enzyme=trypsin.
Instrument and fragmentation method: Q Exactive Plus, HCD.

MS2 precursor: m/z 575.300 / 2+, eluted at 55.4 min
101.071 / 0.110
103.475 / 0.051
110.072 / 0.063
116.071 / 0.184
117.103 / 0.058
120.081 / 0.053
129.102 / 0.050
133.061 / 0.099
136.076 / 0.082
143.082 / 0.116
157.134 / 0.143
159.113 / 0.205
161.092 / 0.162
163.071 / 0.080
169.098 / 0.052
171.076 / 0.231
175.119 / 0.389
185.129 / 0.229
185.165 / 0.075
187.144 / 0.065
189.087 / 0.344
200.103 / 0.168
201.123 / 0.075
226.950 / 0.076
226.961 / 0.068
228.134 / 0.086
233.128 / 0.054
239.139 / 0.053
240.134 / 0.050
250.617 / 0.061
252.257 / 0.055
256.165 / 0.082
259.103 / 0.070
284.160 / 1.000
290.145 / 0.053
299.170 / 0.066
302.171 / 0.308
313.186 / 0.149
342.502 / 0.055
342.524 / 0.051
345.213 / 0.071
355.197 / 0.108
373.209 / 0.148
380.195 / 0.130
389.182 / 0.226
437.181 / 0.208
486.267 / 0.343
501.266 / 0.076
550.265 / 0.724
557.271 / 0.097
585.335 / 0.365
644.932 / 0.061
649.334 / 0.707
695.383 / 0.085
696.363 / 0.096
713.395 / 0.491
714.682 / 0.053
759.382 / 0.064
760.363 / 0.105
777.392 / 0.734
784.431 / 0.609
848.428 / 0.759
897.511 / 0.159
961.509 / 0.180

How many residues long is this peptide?
10 residues long.

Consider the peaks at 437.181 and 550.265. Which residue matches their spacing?
Here the gap is 113.084, a match for leucine or isoleucine (L/I) with its residue mass of 113.084.

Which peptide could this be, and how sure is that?
STLAQVIM(ox)DR 0.99

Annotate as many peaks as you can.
{"y1": 175.12, "y2": 290.15, "y3": 437.18, "y4": 550.27, "y5": 649.33, "y6": 777.39, "y7": 848.43, "y8": 961.51, "b2": 189.09, "b3": 302.17, "b4": 373.21, "b5": 501.27, "y4-CH4SO": 486.27, "y5-CH4SO": 585.34, "y6-CH4SO": 713.40, "y6-H2O": 759.38, "y6-NH3": 760.36, "y6-H2O^2+": 380.20, "y7-CH4SO": 784.43, "y8-CH4SO": 897.51, "b2-H2O": 171.08, "b3-H2O": 284.16, "b4-H2O": 355.20, "a2": 161.09, "a4": 345.21, "internal LA-CO": 157.13, "internal LA": 185.13, "internal AQ": 200.10, "internal QV": 228.13, "internal AQV": 299.17, "internal LAQ": 313.19, "Imm-Q": 101.07}